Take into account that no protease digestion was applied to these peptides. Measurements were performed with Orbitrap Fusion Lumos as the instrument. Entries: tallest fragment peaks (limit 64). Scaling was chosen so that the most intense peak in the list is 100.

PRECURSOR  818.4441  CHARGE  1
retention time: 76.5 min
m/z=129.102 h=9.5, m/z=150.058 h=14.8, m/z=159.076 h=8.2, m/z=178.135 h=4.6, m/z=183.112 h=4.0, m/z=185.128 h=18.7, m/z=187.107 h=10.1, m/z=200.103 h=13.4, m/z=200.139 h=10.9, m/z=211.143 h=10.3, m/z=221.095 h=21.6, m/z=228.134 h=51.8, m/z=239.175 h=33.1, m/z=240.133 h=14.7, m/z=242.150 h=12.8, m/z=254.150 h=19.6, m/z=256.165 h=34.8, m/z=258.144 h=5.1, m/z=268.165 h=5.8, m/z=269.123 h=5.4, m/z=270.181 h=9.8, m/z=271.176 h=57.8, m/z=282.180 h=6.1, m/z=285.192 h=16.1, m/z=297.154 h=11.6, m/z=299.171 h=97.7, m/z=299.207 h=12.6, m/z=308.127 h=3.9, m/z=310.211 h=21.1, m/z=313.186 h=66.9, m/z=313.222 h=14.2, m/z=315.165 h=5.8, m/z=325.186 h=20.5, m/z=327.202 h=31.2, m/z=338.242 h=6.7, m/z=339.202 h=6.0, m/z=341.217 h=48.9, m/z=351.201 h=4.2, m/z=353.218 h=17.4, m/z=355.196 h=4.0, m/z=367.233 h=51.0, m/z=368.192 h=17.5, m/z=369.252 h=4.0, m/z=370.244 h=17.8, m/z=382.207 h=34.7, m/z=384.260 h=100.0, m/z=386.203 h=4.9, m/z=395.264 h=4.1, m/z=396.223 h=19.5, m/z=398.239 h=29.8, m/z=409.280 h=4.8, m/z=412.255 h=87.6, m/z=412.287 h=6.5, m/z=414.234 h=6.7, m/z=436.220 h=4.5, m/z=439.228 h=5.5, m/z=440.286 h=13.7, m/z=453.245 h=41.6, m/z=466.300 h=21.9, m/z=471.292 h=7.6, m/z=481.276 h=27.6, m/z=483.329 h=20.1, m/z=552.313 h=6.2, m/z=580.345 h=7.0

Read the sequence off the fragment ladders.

Neutral precursor mass: 817.437 Da, from m/z 818.4441 at charge 1+.

The y-ion series, read from the C-terminus, with a start of 19.018 (water plus a proton):
y1 150.058: +131.040 = M
y2 221.095: +71.037 = A
y3 308.127: +87.032 = S
Taking the last y ion from MH+ leaves 510.32 = unidentified residues

b series read N-terminus first; origin at a proton (1.007):
b2 185.128: +184.121 = a gap, perhaps A + L/I
b3 256.165: +71.037 = A
b4 313.186: +57.021 = G
b5 412.255: +99.069 = V

The complement of y 308.127 lies 99.07 from b 412.255: V

That gives (184.121 Da)AGVVSAM; these steps do not settle the rest.

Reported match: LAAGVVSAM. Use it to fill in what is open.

LA weighs 184.121, for the gap of 184.121.
Whole peptide: calculated 817.437 Da, measured 817.437.

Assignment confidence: almost certain, 99%
Assigned peaks: [(384.26, "a5"), (412.26, "b5"), (313.19, "b4"), (256.17, "b3"), (221.10, "y2"), (185.13, "b2"), (285.19, "a4"), (150.06, "y1"), (580.35, "b7-H2O"), (308.13, "y3")]